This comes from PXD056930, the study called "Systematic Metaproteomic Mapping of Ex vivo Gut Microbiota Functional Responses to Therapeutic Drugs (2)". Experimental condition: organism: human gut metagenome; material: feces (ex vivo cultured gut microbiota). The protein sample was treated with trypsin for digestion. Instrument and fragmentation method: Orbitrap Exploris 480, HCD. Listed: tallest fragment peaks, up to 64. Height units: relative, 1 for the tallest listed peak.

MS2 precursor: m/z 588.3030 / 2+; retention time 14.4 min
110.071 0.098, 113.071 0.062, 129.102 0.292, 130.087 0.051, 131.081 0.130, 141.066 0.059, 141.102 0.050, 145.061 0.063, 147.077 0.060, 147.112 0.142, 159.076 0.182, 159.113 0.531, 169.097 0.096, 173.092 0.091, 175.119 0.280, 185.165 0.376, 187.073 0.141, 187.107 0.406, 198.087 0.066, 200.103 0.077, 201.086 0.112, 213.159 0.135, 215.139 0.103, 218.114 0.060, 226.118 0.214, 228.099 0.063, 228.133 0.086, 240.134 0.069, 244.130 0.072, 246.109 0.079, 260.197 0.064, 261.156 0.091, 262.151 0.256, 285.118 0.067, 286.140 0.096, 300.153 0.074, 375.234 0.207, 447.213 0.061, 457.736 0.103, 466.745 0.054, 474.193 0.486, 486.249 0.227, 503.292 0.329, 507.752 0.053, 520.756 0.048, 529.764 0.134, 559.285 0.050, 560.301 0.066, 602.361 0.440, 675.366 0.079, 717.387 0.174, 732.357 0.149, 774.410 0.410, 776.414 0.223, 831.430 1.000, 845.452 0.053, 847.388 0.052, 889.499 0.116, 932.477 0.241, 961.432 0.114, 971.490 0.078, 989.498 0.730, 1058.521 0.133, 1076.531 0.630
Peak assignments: 131.081 (int. GT-CO); 141.066 (int. GT-H2O); 145.061 (int. SG); 159.076 (int. GT); 159.113 (a_2); 169.097 (b_2-H2O); 175.119 (y_1); 187.107 (b_2); 226.118 (b_3-H2O); 228.099 (int. SGT-H2O); 228.133 (int. VQ); 244.130 (b_3); 246.109 (int. SGT); 262.151 (y_2); 375.234 (y_3); 457.736 (y_9-H2O²⁺); 466.745 (y_9²⁺); 486.249 (y_10-H2O²⁺); 503.292 (y_4); 529.764 (y_11-H2O²⁺); 602.361 (y_5); 717.387 (y_6); 774.410 (y_7); 831.430 (y_8); 932.477 (y_9); 971.490 (y_10-H2O); 989.498 (y_10); 1058.521 (y_11-H2O); 1076.531 (y_11)
Sequences that fit: {"VSGTGGDVQISR": "99%"}
Modified residues: none | Elemental formula: C47H82N16O19 | Error: -2.4 ppm | Bonds covered: 11 of 11 | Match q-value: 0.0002 | Neutral mass: 1174.591 Da